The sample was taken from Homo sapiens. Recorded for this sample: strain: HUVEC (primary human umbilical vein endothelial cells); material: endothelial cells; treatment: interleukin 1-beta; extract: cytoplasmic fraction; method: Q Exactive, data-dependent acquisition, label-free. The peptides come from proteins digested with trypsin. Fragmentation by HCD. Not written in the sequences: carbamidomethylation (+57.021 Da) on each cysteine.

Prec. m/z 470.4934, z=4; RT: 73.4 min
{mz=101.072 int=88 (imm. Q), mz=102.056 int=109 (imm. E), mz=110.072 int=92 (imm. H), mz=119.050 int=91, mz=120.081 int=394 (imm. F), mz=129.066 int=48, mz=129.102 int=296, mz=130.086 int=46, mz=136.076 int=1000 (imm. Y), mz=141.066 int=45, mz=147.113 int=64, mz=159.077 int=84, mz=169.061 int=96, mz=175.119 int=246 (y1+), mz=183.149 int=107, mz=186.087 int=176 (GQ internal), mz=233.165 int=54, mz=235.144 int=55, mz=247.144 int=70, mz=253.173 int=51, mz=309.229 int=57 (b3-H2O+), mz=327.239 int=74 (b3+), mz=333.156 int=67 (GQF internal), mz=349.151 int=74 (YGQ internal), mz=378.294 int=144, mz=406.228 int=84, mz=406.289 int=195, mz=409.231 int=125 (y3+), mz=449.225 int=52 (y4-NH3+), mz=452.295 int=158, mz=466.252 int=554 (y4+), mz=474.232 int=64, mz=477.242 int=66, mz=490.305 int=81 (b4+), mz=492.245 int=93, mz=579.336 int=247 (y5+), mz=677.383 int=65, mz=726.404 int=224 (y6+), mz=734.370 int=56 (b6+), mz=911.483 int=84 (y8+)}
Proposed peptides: {"KVVYEN[Deamidated]AYGQFIGPHR": 0.99}
Molecular formula: C87H127N23O24
Error: +1.1 ppm
Share of listed intensity explained: 66%
Backbone bonds with an ion: 9 of 15
Source protein: Thioredoxin reductase 1, cytoplasmic (TXNRD1, Q16881)
Protein positions: 274-289
Taxon: Homo sapiens
Measured neutral mass: 1877.944 Da
Order not fixed by the main ion series: K1-V3, E5-N6, A7-Y8, G9-Q10, P14-H15